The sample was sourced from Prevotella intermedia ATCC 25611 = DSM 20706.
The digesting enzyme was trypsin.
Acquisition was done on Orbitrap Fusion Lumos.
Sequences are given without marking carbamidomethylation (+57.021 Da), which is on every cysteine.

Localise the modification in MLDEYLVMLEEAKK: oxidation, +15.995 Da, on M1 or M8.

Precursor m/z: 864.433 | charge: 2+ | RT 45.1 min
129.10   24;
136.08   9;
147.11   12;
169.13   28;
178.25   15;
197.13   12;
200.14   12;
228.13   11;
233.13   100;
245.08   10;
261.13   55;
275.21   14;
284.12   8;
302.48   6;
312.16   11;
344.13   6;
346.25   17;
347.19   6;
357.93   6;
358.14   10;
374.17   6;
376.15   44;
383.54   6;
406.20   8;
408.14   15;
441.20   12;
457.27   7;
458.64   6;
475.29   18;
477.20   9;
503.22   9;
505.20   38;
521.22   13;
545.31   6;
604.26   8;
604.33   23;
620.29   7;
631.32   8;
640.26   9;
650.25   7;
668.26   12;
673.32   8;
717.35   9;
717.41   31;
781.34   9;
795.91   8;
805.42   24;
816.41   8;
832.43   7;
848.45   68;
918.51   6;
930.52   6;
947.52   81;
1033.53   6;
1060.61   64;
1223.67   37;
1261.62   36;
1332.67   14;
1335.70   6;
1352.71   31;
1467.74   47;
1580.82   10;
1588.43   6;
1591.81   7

The peptide is M[+15.9949]LDEYLVMLEEAKK, with the modification on M1. y(7) at 848.45, y(8) at 947.52 and y(9) at 1060.61 will fit M1 but will not fit M8.

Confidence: almost certain
Peak labels: {"y(1)": 147.11, "y(2)": 275.21, "y(3)": 346.25, "y(4)": 475.29, "y(5)": 604.33, "y(6)": 717.41, "y(7)": 848.45, "y(8)": 947.52, "y(9)": 1060.61, "y(10)": 1223.67, "y(11)": 1352.71, "y(12)": 1467.74, "y(13)": 1580.82, "b(2)": 261.13, "b(3)": 376.15, "b(4)": 505.20, "b(5)": 668.26, "b(6)": 781.34, "y(1)-H2O": 129.10, "y(4)-H2O": 457.27, "b(2)-CH4SO": 197.13, "b(3)-CH4SO": 312.16, "b(3)-H2O": 358.14, "b(4)-CH4SO": 441.20, "b(5)-CH4SO": 604.26, "b(5)-H2O": 650.25, "b(6)-CH4SO": 717.35, "b(7)-CH4SO": 816.41, "a(2)": 233.13, "a(4)": 477.20, "a(5)": 640.26, "prec-CH4SO^2": 832.43, "int(AK)": 200.14, "int(DE)": 245.08, "int(MLE)": 374.17, "int(EYL)": 406.20, "int(DEY)": 408.14, "int(MLEE)": 503.22, "int(LDEY)": 521.22, "imm(Y)": 136.08}